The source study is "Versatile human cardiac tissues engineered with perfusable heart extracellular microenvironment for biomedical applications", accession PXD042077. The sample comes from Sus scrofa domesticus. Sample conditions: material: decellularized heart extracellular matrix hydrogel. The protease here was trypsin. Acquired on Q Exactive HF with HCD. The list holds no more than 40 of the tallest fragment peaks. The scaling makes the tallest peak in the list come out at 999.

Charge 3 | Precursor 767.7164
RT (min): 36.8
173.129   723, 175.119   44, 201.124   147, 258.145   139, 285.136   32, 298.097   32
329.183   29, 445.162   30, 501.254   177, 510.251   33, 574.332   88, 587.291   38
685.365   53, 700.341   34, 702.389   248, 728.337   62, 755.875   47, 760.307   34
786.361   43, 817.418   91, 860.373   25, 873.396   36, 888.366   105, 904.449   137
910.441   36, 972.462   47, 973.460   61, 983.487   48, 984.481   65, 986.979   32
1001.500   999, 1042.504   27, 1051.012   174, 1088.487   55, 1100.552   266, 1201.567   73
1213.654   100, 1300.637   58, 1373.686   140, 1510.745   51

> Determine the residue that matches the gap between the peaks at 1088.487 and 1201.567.
The distance between the peaks is 113.080, which fits the residue mass of leucine or isoleucine (L/I), 113.084.

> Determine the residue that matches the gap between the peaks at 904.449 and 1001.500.
For a gap of 97.051, the match is proline (P), with residue mass 97.053.

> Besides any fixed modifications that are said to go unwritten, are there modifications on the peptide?
Yes. Modification(s): carbamidomethylation on C10.

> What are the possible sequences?
SIGASVEFHC[+57.0215]IVPSDQGTQLR
ID confidence: firm, 99%
Not ruled out: -

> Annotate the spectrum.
{"173.13": "a2", "175.12": "y1", "201.12": "b2", "258.15": "b3", "285.14": "internal-FH", "298.10": "internal-HC[+57.0215]", "329.18": "b4", "501.25": "y9^2", "510.25": "internal-HC[+57.0215]IV", "574.33": "y5", "685.37": "y6-NH3", "702.39": "y6", "755.88": "y13^2", "817.42": "y7", "904.45": "y8", "910.44": "b9-H2O", "983.49": "y9-H2O", "984.48": "y9-NH3", "986.98": "y17^2", "1001.50": "y9", "1042.50": "y19-NH3^2", "1051.01": "y19^2", "1088.49": "b10", "1201.57": "b11", "1213.65": "y11", "1300.64": "b12", "1373.69": "y12", "1510.75": "y13"}

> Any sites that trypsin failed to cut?
Count: 0.